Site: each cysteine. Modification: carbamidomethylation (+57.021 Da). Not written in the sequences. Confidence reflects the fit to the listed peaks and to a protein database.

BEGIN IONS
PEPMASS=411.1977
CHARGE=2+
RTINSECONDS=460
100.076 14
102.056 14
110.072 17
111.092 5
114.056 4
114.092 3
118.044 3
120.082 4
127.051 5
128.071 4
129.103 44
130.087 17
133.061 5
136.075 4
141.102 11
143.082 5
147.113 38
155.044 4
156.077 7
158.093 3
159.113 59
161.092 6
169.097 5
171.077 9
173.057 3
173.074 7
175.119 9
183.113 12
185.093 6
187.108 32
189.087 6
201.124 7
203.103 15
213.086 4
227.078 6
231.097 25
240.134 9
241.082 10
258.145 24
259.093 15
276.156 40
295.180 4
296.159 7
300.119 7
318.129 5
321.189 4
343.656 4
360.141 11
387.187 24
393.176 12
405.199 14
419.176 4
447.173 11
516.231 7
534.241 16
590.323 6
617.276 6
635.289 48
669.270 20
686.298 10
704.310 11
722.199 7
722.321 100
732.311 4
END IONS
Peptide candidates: {"VSTEEEK": "99%"}
PTMs: none; Elemental formula: C33H56N8O16; Theoretical neutral mass: 820.3814 Da; Matched intensity: 72%; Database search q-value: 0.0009
Peak identities:
immonium E	102.056
y1-H2O	129.103
y1-NH3	130.087
y1	147.113
a2	159.113
int ST-CO	161.092
b2-H2O	169.097
int ST-H2O	171.077
b2	187.108
int ST	189.087
int TE-CO	203.103
int TE-H2O	213.086
int TE	231.097
int EE-H2O	241.082
y2-H2O	258.145
int EE	259.093
y2	276.156
int STE-H2O	300.119
int STE	318.129
int TEE	360.141
y3-H2O	387.187
y3	405.199
int STEE	447.173
y4-H2O	516.231
y4	534.241
y5-H2O	617.276
y5	635.289
y6-H2O	704.310
y6	722.321

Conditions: Peptides were produced with trypsin as the protease. Which instrument and fragmentation? Q Exactive HF and HCD.